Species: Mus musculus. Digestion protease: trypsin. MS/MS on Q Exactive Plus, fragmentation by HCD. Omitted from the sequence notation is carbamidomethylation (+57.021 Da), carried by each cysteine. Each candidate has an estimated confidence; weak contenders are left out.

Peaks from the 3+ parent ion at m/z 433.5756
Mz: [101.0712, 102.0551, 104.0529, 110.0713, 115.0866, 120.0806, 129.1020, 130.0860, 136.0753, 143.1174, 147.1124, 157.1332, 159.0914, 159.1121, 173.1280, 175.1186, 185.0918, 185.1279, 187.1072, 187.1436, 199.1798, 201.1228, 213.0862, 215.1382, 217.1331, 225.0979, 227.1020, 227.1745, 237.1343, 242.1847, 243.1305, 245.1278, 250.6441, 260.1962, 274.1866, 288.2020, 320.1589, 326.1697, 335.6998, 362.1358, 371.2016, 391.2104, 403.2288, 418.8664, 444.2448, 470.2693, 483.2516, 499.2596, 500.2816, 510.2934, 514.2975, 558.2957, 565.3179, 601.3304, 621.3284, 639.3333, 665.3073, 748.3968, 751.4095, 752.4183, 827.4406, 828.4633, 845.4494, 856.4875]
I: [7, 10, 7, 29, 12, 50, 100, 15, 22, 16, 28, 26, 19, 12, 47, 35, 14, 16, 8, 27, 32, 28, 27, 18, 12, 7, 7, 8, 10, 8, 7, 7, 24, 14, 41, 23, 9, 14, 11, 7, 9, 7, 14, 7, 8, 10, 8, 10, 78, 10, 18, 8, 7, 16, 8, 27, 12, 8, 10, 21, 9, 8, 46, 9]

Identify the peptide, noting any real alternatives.
PDLKPFTPEVR (99%)

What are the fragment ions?
175.1186 [y1 +R], 274.1866 [y2 +V], 403.2288 [y3 +E], 500.2816 [y4 +P], 250.6441 [y4^2], 601.3304 [y5 +T], 748.3968 [y6 +F], 845.4494 [y7 +P], 213.0862 [b2 +PD], 326.1697 [b3 +L], 483.2516 [y4-NH3], 827.4406 [y7-H2O], 391.2104 [b7-H2O^2], 185.0918 [a2], 102.0551 [imm(E)], 120.0806 [imm(F)]

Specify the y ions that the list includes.
y1, y2, y3, y4, y5, y6 and y7.

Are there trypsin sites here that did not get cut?
Count: 0.

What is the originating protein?
Microtubule-associated protein 1A (Map1a, Q9QYR6), residues 462 to 472.